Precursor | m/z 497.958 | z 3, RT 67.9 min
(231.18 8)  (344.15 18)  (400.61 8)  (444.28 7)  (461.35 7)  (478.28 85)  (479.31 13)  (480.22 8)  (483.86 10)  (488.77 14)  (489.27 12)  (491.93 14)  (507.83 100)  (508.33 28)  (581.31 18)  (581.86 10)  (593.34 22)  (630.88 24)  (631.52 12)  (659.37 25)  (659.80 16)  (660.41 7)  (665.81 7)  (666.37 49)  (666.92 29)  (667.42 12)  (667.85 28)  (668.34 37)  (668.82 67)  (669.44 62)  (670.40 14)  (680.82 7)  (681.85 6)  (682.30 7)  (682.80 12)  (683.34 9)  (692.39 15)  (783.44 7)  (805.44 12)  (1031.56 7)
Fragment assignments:
  478.28 y4
  593.34 y5
  692.39 y6
  805.44 y7
  1031.56 y9
  461.35 b1
  231.18 b1++
  344.15 b3++
  400.61 b4++
  507.83 b6++
  581.31 b7++
  630.88 b8++
  659.80 b9++
  669.44 b3-H2O
  783.44 b4-NH3
  491.93 parent-H2O+++
  479.31 y4 M+1
Best match: (+304.21)-RPELVDFVGR [near certain]
Share of listed intensity explained: 51%
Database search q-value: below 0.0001
Source protein: Putative acyl-CoA dehydrogenase (KY5_0787c, A0A291Q2U4)

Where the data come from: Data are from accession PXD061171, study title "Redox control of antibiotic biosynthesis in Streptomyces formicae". The sample material stems from Streptomyces formicae. The sample: material: whole-cell biomass; medium: SFM agar; time: 5 days growth. Digested with trypsin. Fragmentation: CID; instrument: Orbitrap Eclipse. Fragment masses are of low resolution, good to about 0.5 m/z.